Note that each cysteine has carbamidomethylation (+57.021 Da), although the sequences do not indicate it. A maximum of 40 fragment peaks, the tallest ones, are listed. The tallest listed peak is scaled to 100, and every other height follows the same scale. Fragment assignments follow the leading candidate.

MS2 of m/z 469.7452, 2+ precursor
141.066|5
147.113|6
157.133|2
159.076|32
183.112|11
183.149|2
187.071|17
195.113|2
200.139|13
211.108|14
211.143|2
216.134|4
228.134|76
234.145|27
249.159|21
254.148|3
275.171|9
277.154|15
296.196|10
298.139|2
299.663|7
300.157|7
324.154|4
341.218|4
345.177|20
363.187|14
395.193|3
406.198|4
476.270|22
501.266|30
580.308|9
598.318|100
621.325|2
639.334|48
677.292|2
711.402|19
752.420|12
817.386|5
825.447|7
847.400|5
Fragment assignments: 147.113 y1, 234.145 y2, 363.187 y3, 476.270 y4, 639.334 y5, 752.420 y6, 187.071 b2, 300.157 b3, 216.134 y2-H2O, 345.177 y3-H2O, 621.325 y5-H2O, 159.076 a2, 406.198 internal YIE
Call: DAIYIESK
Reliability: very high, 99%
Theoretical neutral mass: 937.4757 Da
Precursor mass error: +0.2 ppm
Explained intensity: 36%
Bond coverage: 6 of 7
From protein: Bms1-type G domain-containing protein (CELE_Y61A9LA.10, Q9N306)
Protein positions: 347-354
Taxon: Caenorhabditis elegans
Order not fixed by the main ion series: D1-A2

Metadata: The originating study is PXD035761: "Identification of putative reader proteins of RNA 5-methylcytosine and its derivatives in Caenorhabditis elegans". In terms of species, the sample is from Caenorhabditis elegans. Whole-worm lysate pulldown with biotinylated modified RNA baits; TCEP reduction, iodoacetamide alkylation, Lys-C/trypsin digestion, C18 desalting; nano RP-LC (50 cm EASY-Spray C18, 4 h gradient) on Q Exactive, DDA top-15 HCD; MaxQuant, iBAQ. Recorded for this sample: material: whole worm lysate, RNA bait pulldown; time: gravid adult; medium: NGM plates with E. coli HB101. Enzyme: trypsin. The experiment used Q Exactive as its mass spectrometer. Where isotope peaks gave a fragment's charge, it was converted to its singly charged m/z.